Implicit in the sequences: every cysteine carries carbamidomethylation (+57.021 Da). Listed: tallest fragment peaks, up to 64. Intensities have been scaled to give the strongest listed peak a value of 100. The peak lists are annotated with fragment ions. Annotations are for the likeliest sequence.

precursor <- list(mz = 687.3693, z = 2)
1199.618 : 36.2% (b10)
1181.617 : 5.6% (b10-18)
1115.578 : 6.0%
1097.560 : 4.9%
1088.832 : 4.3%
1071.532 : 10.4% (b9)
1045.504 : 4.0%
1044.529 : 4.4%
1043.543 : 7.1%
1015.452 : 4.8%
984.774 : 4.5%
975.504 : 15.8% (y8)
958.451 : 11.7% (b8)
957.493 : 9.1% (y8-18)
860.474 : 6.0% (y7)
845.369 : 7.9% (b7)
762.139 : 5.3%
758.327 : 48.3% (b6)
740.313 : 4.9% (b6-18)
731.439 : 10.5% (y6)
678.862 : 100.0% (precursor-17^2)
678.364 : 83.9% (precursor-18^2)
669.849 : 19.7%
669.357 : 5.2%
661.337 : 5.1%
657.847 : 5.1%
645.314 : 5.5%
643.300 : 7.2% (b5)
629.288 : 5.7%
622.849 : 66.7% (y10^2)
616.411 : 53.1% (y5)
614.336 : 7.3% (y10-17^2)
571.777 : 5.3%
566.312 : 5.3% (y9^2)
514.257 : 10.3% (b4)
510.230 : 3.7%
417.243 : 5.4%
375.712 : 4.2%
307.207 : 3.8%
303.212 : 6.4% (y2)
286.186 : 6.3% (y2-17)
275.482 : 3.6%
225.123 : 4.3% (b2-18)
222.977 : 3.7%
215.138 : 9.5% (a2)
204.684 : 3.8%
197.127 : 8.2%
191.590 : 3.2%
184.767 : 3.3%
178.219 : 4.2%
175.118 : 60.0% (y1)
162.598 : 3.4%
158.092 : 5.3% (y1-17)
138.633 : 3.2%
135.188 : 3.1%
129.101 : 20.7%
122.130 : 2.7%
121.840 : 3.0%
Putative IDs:
  ELRDEN[Deamidated]SLLKR, 99%
Formula: C57H100N18O21
Calculated monoisotopic mass: 1372.7310 Da
Share of listed intensity explained: 77%
Backbone bonds with an ion: 10 of 10
Protein match: DNA-directed RNA polymerase subunit beta' (rpoC, A5FIJ4)
Position in protein: 1323-1333
Order taken from the database: none

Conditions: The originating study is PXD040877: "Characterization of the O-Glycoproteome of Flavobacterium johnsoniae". Derived from Flavobacterium johnsoniae UW101. Sample details: strain: UW101; material: soluble fraction; extract: SDS-PAGE gel bands, trypsin digest. Digestion: trypsin. For these measurements the instrument was Orbitrap Fusion Lumos.